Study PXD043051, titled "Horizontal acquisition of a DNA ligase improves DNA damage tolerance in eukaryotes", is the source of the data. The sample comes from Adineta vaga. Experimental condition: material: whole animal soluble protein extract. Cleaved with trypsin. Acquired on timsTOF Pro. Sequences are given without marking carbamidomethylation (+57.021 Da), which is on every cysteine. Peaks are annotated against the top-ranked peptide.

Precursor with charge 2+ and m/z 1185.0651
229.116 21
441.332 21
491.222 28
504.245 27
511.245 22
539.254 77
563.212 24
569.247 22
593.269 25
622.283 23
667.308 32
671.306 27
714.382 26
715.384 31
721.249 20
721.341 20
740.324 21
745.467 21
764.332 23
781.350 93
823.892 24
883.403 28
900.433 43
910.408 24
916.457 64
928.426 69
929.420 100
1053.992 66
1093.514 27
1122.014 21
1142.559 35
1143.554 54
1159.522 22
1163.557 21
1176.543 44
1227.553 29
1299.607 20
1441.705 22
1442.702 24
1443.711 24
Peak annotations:
ion	m/z
b7	781.35
b4	539.25
b8	928.43
y18 2+	1053.99
y7	916.46
parent-NH3 2+	1176.54
y9	1142.56
b6	667.31
b11	1227.55
y5	714.38
y12 iso1	1442.70
y12 iso2	1443.71
b8-H2O	910.41
b7-NH3	764.33
y12	1441.71
First choice: YVFEGANFPTTPEAMEYFKK
Certainty: 0.90
Theoretical neutral mass: 2368.1086 Da
Cleavages seen: 8 of 19
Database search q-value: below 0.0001
Protein match: Glutamate dehydrogenase (EDS130_LOCUS12930, A0A815M5X7)
Residues: 343-362
Precursor neutral mass: 2368.116 Da
Residues whose order the peaks leave open: Y1-V2, F3-E4, G5-A6, P9-T11, P12-E13, A14-M15, E16-K20